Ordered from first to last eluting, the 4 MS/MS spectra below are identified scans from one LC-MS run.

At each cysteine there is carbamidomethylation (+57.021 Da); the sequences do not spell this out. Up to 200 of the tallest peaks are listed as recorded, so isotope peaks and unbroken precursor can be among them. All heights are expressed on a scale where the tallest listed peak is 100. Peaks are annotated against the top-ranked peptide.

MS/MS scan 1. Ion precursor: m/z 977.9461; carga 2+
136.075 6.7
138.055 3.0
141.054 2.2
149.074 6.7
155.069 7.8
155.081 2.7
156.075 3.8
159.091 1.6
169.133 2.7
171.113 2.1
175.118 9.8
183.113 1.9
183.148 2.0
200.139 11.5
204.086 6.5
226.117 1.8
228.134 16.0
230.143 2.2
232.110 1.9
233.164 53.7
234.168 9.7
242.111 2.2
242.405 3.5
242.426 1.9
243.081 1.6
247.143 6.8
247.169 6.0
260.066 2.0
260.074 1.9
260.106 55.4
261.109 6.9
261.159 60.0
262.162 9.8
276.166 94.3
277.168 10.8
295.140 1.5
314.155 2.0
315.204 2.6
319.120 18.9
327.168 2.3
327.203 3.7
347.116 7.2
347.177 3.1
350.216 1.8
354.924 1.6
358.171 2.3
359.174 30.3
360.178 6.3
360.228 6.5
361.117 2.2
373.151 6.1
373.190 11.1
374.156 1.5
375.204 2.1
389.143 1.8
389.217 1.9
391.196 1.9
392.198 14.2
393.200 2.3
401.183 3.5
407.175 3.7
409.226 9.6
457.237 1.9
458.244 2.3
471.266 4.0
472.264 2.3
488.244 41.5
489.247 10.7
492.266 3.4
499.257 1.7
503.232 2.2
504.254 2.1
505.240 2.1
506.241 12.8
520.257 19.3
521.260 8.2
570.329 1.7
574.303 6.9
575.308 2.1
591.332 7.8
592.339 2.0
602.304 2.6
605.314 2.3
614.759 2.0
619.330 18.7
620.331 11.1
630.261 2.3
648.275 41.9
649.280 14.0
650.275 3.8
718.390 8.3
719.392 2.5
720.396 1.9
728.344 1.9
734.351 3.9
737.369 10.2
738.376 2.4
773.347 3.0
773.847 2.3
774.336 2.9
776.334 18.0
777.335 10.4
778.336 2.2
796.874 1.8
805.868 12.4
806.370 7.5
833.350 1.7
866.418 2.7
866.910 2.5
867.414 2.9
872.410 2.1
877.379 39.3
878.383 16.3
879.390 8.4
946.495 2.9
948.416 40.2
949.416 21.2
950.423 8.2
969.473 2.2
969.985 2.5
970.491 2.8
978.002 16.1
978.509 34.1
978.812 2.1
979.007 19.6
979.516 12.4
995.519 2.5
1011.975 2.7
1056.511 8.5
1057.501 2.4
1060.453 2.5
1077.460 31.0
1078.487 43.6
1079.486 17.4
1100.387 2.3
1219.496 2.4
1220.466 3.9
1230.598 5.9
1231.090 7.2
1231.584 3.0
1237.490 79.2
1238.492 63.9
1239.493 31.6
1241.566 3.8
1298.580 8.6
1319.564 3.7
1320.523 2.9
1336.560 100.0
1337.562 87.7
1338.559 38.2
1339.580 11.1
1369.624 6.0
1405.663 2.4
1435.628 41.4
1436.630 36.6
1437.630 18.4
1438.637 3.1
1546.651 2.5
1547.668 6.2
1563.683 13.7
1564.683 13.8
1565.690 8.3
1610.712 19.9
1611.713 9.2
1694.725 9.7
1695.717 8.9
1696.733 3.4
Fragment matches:
ion	m/z
y1	175.118
int QV-CO	200.139
int QV	228.134
int MQ-CO	232.110
a2	233.164
a2 M+1	234.168
int MQ	260.106
int MQ M+1	261.109
b2	261.159
b2 M+1	262.162
y2	276.166
y2 M+1	277.168
int QVV	327.203
int MQV	359.174
int MQV M+1	360.178
int CEA	361.117
int IMQ	373.190
y3	391.196
b3	392.198
b3 M+1	393.200
int MQVV	458.244
y4	488.244
y4 M+1	489.247
b4-NH3	503.232
b4	520.257
b4 M+1	521.260
a5	591.332
a5 M+1	592.339
b5-NH3	602.304
b5	619.330
b5 M+1	620.331
y5-H2O	630.261
y5	648.275
y5 M+1	649.280
b6	718.390
b6 M+1	719.392
b6 M+2	720.396
y13-H2O 2+	773.347
y13-H2O 2+ M+1	773.847
y6	776.334
y6 M+1	777.335
y6 M+2	778.336
y7	877.379
y7 M+1	878.383
y7 M+2	879.390
y8	948.416
y8 M+1	949.416
y8 M+2	950.423
y9	1077.460
y10-NH3	1220.466
y10	1237.490
y10 M+1	1238.492
y10 M+2	1239.493
y11	1336.560
y11 M+1	1337.562
y11 M+2	1338.559
y12	1435.628
y12 M+1	1436.630
y12 M+2	1437.630
y12 M+3	1438.637
y13-NH3	1546.651
b13-NH3	1547.668
y13	1563.683
y13 M+1	1564.683
y13 M+2	1565.690
y14	1694.725
y14 M+1	1695.717
y14 M+2	1696.733
Top candidate: FIMQVVCEATQCPDTR
Conf.: 99%
Formula: C81H131N23O27S3
Theoretical neutral mass: 1953.8747 Da
Matched intensity: 72%

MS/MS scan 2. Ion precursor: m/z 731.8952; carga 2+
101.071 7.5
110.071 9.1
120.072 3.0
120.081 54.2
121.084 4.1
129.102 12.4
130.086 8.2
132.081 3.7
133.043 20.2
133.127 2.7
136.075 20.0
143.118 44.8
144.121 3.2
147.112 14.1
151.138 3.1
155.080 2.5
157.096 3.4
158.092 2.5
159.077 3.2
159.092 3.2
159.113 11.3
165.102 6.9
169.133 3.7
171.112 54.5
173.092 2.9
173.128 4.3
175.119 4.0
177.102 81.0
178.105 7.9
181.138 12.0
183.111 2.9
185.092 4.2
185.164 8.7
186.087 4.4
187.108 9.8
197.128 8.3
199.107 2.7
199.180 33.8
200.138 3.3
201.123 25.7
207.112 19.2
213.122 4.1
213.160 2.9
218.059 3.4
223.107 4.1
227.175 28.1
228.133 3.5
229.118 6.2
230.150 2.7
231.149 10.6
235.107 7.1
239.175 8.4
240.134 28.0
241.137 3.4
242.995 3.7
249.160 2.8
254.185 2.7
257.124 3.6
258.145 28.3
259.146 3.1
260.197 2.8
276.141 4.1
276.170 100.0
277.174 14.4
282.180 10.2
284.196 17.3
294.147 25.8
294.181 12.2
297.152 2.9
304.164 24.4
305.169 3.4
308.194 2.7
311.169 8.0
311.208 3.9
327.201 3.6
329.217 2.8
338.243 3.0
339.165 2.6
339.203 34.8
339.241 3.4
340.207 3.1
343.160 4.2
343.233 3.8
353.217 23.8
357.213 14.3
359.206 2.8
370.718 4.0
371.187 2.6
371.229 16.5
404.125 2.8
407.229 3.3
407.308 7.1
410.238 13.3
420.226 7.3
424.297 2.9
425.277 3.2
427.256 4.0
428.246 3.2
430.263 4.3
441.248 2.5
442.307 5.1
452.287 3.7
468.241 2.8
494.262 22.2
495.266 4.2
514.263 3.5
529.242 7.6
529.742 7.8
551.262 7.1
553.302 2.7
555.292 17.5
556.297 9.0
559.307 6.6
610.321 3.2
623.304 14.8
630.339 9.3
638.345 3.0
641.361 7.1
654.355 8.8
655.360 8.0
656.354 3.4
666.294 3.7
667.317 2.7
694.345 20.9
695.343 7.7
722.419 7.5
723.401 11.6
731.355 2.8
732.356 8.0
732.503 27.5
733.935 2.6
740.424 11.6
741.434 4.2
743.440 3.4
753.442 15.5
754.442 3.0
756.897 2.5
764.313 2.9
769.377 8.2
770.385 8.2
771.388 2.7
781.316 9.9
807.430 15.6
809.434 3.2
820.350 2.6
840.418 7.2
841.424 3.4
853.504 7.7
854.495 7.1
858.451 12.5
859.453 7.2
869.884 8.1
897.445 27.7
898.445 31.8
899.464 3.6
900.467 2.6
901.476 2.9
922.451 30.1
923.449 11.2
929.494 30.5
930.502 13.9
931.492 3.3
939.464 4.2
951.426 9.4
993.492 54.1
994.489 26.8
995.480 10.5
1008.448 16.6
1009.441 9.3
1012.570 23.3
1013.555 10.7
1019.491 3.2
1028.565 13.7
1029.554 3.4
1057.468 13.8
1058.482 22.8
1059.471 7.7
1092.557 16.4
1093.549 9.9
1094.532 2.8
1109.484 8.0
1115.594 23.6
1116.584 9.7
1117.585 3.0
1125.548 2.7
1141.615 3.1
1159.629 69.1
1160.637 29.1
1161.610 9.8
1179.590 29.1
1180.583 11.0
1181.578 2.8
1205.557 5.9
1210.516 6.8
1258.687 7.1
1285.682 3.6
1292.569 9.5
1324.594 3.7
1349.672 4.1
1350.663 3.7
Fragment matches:
ion	m/z
y1-H2O	129.102
y1-NH3	130.086
a2	143.118
a2 M+1	144.121
y1	147.112
b2	171.112
y2-CH4SO	230.150
b3	284.196
y2	294.147
a4	343.233
b4-H2O	353.217
int GLSV	357.213
b4	371.229
y3	407.229
y4-CH4SO	430.263
b5-H2O	452.287
y4	494.262
y4 M+1	495.266
y5-CH4SO	559.307
y5	623.304
b7-H2O	638.345
b7	656.354
y6	694.345
y6 M+1	695.343
y7	807.430
y8-CH4SO	858.451
y8-CH4SO M+1	859.453
y8	922.451
y8 M+1	923.449
y9-CH4SO	929.494
y9-CH4SO M+1	930.502
y9	993.492
y9 M+1	994.489
y10-CH4SO	1028.565
y10	1092.557
y11-CH4SO	1115.594
y11	1179.590
y11 M+1	1180.583
y11 M+2	1181.578
Top candidate: IGLSVADLAESIM(ox)K
Conf.: 99%
Formula: C63H111N15O22S
Theoretical neutral mass: 1461.7749 Da
Matched intensity: 29%
Likely co-fragmented peptide: GLSFCGADVGGFFK, charge 2, m/z 731.34; its peaks: b3 258.145, y2 294.181, y3 441.248, y5 555.292, y6 654.355, y8 840.418, y9 897.445, y10 1057.468

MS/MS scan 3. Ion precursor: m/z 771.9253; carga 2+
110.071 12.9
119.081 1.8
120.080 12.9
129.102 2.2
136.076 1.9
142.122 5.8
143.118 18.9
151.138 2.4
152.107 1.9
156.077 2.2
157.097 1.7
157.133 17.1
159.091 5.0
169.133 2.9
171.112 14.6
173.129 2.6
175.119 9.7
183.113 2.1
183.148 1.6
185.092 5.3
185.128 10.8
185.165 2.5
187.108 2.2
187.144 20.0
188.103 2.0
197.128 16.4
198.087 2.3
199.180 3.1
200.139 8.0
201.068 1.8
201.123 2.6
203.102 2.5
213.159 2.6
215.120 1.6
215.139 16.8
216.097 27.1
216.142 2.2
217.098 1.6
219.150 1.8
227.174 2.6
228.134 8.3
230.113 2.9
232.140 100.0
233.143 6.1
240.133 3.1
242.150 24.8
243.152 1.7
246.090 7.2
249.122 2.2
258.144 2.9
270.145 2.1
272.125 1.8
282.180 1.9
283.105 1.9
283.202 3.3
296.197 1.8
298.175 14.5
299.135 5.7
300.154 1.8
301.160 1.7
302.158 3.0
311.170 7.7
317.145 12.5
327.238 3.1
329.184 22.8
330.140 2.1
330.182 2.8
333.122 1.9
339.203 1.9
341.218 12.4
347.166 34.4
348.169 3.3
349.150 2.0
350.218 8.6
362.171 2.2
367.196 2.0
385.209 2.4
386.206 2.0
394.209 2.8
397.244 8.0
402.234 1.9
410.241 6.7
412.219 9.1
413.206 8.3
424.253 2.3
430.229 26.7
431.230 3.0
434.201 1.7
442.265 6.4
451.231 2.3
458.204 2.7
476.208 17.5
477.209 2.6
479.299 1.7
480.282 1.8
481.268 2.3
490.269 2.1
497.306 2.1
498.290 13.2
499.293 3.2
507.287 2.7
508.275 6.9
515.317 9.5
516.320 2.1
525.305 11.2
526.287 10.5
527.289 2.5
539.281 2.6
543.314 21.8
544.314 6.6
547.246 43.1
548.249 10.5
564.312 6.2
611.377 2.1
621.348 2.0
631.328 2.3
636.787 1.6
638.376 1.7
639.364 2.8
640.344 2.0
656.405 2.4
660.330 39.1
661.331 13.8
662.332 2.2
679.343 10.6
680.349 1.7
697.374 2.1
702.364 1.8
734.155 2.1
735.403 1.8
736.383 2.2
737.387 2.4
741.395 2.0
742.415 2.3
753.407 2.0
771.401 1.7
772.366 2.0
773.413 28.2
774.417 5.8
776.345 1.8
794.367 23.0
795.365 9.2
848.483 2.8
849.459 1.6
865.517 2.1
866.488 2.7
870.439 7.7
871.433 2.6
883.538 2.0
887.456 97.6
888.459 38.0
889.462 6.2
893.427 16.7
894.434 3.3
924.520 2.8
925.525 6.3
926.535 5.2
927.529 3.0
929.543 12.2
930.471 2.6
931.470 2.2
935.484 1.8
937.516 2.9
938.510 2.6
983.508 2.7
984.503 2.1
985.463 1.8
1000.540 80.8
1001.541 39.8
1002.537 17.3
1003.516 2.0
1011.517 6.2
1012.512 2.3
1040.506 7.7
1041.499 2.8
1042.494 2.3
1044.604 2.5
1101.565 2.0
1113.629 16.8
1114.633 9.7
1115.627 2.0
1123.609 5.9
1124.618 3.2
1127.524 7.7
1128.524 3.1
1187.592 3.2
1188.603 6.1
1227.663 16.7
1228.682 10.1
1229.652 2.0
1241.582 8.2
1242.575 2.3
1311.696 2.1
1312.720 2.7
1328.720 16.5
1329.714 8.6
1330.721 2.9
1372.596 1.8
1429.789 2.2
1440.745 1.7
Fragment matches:
ion	m/z
int LA-CO	157.133
y1	175.119
int TT-H2O	185.092
int LA	185.128
a2	187.144
int TN-CO	188.103
b2-H2O	197.128
int TN-H2O	198.087
int LI-CO	199.180
int NL-CO	200.139
int TT	203.102
b2	215.139
int TN	216.097
b2 M+1	216.142
int TN M+1	217.098
int LI	227.174
int NL	228.134
y2	232.140
y2 M+1	233.143
b3-H2O	298.175
int TTN-H2O	299.135
int TNL-H2O	311.170
int TTN	317.145
int TNL	329.184
y3-NH3	330.140
int NLI	341.218
y3	347.166
y3 M+1	348.169
a4	402.234
b4-H2O	412.219
b4-NH3	413.206
b4	430.229
b4 M+1	431.230
int TNLI	442.265
y4	476.208
y4 M+1	477.209
a5	515.317
a5 M+1	516.320
b5-H2O	525.305
b5-NH3	526.287
b5-NH3 M+1	527.289
b5	543.314
b5 M+1	544.314
y5	547.246
y5 M+1	548.249
b6-NH3	639.364
y6	660.330
y6 M+1	661.331
y6 M+2	662.332
b7-NH3	753.407
b8-H2O	865.517
y8	887.456
y8 M+1	888.459
y8 M+2	889.462
y9-NH3	983.508
y9-NH3 M+1	984.503
y9	1000.540
y9 M+1	1001.541
y9 M+2	1002.537
y10	1113.629
y10 M+1	1114.633
y10 M+2	1115.627
y11	1227.663
y12	1328.720
y12 M+1	1329.714
y12 M+2	1330.721
Top candidate: LTTNLINLLAEN(deam)GR
Conf.: 99%
Formula: C66H115N19O23
Theoretical neutral mass: 1541.8413 Da
Matched intensity: 64%

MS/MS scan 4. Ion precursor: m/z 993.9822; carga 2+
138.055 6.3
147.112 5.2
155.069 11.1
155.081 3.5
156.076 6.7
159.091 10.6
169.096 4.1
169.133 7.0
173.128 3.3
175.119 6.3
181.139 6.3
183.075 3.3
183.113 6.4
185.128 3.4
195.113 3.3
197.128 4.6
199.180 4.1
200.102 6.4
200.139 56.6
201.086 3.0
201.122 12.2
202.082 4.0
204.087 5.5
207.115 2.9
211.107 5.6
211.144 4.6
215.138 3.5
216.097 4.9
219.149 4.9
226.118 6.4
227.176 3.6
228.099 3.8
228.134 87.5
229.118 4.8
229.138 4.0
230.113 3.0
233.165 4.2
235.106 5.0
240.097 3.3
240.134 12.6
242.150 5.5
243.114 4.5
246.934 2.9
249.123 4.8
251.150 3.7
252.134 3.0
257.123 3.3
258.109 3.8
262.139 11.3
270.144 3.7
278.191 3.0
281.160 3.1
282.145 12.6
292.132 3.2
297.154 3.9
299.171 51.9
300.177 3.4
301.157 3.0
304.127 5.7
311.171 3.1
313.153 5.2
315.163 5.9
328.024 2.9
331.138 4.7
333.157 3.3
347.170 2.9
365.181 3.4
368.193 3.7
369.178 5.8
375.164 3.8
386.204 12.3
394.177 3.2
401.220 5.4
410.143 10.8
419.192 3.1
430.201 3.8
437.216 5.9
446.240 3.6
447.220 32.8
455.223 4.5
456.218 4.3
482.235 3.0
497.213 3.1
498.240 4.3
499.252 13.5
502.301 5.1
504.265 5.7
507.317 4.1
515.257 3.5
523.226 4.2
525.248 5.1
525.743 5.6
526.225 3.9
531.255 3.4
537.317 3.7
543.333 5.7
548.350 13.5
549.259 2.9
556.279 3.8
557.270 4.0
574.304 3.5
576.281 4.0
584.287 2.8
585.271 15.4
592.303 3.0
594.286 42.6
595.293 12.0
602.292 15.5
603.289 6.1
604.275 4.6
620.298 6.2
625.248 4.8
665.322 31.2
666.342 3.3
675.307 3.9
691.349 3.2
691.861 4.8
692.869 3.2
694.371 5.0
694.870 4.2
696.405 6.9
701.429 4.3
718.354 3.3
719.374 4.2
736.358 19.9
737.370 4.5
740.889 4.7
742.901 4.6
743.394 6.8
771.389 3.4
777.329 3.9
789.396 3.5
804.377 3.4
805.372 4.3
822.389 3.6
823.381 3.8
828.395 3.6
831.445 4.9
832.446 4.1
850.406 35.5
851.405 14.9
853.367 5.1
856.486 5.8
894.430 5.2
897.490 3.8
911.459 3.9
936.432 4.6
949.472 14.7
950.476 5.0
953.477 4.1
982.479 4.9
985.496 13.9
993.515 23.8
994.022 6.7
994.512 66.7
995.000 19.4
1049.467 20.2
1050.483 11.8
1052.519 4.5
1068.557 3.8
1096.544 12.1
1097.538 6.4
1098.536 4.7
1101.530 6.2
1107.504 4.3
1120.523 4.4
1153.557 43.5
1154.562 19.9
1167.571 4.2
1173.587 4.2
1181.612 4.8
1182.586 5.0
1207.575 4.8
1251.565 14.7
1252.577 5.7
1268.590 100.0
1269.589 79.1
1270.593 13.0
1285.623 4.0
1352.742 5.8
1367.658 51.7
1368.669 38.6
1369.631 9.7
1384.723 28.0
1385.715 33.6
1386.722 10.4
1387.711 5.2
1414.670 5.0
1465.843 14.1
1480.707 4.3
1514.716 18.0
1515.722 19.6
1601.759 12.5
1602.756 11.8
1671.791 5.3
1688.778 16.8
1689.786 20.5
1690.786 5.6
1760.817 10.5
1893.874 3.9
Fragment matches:
ion	m/z
y1	147.112
int LA	185.128
a2	200.139
b2-NH3	211.107
b2	228.134
b2 M+1	229.138
int SF	235.106
int NAA	257.123
y2	262.139
b3-H2O	281.160
b3-NH3	282.145
b3	299.171
b3 M+1	300.177
int FGQ	333.157
int AAFG	347.170
b4-H2O	368.193
b4-NH3	369.178
b4	386.204
int FVN(deam)G	419.192
y4	447.220
b5-H2O	455.223
y5-H2O	576.281
a6	592.303
y5	594.286
y5 M+1	595.293
b6-H2O	602.292
b6	620.298
y6	665.322
y7-H2O	718.354
b7	719.374
y7	736.358
y8	850.406
y8 M+1	851.405
y9	949.472
y9 M+1	950.476
y10	1096.544
y10 M+1	1097.538
y10 M+2	1098.536
b11-NH3	1120.523
y11	1153.557
y11 M+1	1154.562
y12-NH3	1251.565
y12-NH3 M+1	1252.577
y12	1268.590
y12 M+1	1269.589
y12 M+2	1270.593
y13	1367.658
y13 M+1	1368.669
y14	1514.716
y14 M+1	1515.722
y15	1601.759
y15 M+1	1602.756
y16	1688.778
y16 M+1	1689.786
y16 M+2	1690.786
Top candidate: NLASSFVN(deam)GFVNAAFGQDK
Conf.: 99%
Formula: C89H131N23O29
Theoretical neutral mass: 1985.9483 Da
Matched intensity: 53%

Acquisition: Sample origin: Homo sapiens. Sample conditions: strain: HCA2-hTert; material: primary fibroblasts; genotype: ATG5 knockout; treatment: heavy SILAC labeling (13C6 Arg, 13C6 Lys); time: 4 days of labeling; medium: SILAC MEM with 15% dialyzed FBS; setting: confluent quiescent culture; fraction: 6. Spectra were acquired by HCD fragmentation.